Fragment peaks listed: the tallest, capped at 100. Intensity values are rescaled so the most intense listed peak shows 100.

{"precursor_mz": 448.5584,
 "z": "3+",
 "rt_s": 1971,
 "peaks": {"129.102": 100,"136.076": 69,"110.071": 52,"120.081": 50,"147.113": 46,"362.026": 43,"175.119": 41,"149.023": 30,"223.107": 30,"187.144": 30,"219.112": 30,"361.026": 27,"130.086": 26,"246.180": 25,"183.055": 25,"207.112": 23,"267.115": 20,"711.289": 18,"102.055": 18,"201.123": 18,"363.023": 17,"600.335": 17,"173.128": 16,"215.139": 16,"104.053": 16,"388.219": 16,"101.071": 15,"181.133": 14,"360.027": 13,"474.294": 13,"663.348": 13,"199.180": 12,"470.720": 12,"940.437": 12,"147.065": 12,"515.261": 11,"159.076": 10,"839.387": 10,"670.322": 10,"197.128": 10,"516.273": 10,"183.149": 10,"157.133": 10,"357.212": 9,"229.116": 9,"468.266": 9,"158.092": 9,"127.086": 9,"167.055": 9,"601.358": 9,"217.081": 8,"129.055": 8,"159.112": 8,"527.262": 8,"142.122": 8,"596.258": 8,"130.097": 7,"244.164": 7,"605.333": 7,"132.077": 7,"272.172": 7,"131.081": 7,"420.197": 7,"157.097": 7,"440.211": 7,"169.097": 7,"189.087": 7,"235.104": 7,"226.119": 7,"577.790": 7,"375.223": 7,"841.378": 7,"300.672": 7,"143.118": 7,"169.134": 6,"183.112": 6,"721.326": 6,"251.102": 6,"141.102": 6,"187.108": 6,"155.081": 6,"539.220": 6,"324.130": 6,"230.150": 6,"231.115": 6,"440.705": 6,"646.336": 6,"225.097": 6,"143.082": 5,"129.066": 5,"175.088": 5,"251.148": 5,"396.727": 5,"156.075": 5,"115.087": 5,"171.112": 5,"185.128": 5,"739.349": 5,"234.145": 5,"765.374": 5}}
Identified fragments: y1 +K 147.113 | y2 +V 246.180 | y3 +E 375.223 | y4 +V 474.294 | y5 +M 605.333 | b2 +VG 157.097 | y1-NH3 130.086 | y3-H2O 357.212 | b8-H2O 721.326 | a2 129.102 | int(GEH) 324.130 | immonium E 102.055 | immonium M 104.053 | immonium H 110.071
Proposed peptide: VGEHSGATMVEVK
Certainty: firm
Next best: nothing close
Modified residues: none
Molecular formula: C56H94N16O20S
Calculated mass: 1342.6551 Da
Share of listed intensity explained: 24%
Measured neutral mass: 1342.653 Da

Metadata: Source organism: Drosophila melanogaster. Proteolytic enzyme: trypsin. The instrument was Q Exactive, and the fragmentation method was HCD.